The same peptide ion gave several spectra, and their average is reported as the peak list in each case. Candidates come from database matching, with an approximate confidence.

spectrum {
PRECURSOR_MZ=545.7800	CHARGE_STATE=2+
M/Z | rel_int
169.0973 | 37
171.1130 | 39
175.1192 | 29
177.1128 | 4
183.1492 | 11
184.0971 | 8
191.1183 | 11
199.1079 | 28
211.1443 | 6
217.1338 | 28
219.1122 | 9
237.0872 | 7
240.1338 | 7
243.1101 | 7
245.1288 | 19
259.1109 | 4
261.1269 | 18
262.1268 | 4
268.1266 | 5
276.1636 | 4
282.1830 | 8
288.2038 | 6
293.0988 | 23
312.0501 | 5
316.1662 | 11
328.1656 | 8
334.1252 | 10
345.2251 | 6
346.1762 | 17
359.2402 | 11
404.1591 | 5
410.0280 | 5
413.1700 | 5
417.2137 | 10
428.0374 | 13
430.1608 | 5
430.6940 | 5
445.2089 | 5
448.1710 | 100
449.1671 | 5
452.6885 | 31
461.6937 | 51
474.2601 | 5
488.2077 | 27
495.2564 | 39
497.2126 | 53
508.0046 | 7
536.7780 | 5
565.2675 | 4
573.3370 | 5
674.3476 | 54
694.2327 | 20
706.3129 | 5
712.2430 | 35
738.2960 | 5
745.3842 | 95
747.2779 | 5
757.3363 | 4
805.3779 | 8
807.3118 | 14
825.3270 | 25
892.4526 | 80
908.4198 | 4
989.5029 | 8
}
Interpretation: TPFAEGEALR
Match probability: 0.99
Modifications: none
Protein: Uncharacterized protein YbiB (ybiB, P30177)
Residues: 189-198
Taxon: Escherichia coli
Residues the ladder does not order: E5-E7
Assignments: 745.3842 y7, 892.4526 y8, 674.3476 y6, 495.2564 y9^2, 171.1130 a2, 175.1192 y1, 199.1079 b2, 346.1762 b3, 316.1662 PFA internal, 359.2402 y3, 417.2137 b4, 328.1656 b3-H2O, 989.5029 y9, 288.2038 y2, 536.7780 precursor-H2O^2, 445.2089 PFAE internal

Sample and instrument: Organism(s): Escherichia coli. The fragments were produced by HCD.